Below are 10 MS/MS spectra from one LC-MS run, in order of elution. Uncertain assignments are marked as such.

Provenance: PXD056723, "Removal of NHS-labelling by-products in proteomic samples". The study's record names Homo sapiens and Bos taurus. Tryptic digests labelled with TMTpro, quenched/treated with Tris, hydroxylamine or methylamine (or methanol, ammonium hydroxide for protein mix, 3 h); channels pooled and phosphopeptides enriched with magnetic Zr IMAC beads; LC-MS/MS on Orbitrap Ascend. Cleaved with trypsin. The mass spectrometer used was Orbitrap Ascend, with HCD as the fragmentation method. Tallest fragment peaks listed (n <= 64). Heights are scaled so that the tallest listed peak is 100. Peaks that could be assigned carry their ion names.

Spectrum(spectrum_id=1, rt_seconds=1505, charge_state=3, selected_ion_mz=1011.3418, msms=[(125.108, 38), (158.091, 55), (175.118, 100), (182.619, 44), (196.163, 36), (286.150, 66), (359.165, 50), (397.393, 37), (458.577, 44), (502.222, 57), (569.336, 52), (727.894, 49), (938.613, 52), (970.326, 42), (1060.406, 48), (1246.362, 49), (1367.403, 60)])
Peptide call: none found

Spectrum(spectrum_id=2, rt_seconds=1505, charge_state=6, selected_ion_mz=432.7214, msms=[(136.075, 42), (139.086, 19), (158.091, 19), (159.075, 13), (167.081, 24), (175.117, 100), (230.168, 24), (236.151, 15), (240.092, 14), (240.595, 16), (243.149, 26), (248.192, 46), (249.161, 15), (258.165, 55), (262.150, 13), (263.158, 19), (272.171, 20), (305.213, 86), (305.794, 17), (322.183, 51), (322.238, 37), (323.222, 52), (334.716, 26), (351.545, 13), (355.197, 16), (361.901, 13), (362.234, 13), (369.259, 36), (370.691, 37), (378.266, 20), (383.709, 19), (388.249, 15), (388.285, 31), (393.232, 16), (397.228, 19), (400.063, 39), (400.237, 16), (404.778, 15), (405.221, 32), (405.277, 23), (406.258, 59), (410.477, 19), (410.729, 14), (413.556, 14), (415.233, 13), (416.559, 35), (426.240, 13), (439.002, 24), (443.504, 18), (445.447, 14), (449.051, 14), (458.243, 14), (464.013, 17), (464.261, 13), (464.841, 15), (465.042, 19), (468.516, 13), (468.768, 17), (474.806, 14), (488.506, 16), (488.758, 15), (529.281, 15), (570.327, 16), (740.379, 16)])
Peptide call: none found

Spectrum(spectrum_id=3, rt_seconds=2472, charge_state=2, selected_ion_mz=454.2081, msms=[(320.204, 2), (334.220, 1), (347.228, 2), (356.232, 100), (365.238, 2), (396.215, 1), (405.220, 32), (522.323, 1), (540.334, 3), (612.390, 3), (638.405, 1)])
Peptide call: none found

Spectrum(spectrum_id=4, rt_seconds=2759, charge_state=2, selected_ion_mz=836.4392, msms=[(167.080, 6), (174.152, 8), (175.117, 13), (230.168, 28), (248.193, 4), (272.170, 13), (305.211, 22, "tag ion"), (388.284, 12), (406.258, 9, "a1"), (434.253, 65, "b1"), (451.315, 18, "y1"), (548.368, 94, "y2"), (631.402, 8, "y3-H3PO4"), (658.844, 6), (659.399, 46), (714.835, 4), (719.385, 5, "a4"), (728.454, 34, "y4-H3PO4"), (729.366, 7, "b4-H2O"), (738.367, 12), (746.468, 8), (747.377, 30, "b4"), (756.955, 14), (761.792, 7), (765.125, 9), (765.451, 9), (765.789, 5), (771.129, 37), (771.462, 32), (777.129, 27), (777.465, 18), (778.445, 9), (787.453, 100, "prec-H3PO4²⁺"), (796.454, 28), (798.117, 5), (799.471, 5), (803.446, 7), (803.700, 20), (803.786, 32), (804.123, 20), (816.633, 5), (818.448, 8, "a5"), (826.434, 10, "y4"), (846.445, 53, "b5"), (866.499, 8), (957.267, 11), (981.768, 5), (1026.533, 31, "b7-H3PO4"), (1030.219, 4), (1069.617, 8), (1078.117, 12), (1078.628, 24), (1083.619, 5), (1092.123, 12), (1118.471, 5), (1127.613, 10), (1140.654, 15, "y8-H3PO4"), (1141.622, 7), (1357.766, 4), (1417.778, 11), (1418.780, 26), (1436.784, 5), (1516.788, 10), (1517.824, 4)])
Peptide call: [TMTpro]-EPSEVPT[Phospho]PK[TMTpro]
Match confidence: very likely, 95%

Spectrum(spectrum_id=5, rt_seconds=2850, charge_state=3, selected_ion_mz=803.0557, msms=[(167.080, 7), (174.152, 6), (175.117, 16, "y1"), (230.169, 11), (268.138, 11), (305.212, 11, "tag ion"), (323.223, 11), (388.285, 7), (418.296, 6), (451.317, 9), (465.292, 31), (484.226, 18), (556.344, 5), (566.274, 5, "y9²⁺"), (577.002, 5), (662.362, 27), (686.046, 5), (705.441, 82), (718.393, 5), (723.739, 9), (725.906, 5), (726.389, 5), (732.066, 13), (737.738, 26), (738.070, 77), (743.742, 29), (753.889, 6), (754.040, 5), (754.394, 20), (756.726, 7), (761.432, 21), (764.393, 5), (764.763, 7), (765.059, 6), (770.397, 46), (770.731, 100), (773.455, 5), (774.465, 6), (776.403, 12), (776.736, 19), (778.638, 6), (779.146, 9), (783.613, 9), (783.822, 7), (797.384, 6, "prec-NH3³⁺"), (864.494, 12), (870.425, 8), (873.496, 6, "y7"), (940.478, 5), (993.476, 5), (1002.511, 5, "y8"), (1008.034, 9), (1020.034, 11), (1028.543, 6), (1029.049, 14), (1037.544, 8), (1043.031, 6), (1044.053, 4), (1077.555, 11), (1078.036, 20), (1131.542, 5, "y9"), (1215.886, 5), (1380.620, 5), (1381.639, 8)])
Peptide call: [TMTpro]-GMMPPLSEEEELELNTQR
Match confidence: long shot, 35%

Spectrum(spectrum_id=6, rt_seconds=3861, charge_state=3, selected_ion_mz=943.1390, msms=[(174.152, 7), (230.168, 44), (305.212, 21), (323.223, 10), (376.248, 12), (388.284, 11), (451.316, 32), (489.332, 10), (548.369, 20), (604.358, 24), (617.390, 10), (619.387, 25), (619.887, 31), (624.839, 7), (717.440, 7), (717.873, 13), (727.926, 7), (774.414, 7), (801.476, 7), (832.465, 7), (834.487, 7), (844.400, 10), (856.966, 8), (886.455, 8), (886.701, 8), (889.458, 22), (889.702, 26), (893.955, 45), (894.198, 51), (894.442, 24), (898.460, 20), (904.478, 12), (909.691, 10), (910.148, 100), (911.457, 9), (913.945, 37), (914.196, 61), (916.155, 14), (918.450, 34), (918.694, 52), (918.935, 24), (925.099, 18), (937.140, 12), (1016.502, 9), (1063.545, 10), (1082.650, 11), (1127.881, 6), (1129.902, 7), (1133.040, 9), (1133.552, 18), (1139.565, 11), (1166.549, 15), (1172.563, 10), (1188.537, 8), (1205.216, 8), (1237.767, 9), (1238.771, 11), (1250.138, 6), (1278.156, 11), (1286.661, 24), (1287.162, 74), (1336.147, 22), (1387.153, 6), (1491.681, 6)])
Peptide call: unassigned

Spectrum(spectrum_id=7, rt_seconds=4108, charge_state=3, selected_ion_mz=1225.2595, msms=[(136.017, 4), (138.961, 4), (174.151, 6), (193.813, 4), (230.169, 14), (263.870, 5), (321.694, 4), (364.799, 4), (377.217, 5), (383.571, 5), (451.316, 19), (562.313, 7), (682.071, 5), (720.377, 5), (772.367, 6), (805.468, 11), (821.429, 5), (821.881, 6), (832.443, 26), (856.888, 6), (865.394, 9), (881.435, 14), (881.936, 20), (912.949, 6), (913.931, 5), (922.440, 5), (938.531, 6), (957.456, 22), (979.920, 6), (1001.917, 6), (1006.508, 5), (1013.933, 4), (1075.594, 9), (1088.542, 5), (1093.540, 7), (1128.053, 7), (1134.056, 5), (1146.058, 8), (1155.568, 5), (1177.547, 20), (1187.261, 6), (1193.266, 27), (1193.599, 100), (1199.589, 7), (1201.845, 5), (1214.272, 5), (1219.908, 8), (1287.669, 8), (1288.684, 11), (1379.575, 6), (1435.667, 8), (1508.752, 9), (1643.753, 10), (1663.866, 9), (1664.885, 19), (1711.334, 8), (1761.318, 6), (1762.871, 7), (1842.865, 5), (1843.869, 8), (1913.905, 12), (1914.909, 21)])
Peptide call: none found

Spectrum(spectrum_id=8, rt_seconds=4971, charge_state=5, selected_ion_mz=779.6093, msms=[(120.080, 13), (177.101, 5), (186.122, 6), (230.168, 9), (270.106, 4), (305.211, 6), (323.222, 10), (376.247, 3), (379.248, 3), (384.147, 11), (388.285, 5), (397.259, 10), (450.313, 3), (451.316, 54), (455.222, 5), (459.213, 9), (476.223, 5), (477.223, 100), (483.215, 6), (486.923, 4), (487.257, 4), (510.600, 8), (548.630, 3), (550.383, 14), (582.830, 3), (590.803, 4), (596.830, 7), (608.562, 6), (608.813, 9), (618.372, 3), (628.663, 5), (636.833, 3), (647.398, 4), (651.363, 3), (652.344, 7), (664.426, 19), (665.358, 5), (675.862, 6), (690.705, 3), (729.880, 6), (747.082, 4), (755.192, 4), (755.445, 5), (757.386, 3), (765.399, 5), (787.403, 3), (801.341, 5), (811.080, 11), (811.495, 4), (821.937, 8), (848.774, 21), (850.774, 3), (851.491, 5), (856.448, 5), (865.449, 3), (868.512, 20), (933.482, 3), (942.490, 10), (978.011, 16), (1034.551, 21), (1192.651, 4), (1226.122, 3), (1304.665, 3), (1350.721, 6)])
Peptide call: unidentified

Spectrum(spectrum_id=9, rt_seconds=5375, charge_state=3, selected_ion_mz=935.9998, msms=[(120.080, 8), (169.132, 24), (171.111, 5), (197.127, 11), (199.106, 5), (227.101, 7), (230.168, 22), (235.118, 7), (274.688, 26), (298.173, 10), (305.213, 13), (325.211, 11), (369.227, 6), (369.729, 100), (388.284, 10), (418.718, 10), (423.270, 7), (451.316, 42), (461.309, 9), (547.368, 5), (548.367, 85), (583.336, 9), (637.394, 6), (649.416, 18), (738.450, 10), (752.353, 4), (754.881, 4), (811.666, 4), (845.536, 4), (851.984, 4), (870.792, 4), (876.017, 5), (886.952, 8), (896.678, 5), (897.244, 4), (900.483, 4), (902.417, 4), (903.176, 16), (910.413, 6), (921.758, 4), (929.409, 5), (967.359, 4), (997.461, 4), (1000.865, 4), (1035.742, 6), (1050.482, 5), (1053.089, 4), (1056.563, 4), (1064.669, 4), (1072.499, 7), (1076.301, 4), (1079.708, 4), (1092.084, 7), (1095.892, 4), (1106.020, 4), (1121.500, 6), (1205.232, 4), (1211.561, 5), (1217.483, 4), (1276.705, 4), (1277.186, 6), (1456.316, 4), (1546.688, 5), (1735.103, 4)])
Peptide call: not identified

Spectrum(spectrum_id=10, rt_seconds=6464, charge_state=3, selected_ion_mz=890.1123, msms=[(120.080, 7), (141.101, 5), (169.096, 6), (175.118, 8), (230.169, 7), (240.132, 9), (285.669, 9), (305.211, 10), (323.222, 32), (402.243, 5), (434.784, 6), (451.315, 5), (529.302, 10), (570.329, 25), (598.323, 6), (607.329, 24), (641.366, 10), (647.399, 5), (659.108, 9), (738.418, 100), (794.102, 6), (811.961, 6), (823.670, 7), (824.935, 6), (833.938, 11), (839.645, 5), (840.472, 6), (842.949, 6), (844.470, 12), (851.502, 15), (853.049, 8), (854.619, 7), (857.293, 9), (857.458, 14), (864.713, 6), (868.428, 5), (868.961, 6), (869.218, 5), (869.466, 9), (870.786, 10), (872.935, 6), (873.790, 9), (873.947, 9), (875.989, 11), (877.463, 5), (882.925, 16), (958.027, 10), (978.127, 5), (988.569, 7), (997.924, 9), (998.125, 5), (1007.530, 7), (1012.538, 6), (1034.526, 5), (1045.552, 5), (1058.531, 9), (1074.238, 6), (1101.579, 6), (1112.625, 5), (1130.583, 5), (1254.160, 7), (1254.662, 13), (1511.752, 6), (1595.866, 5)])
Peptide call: no reliable match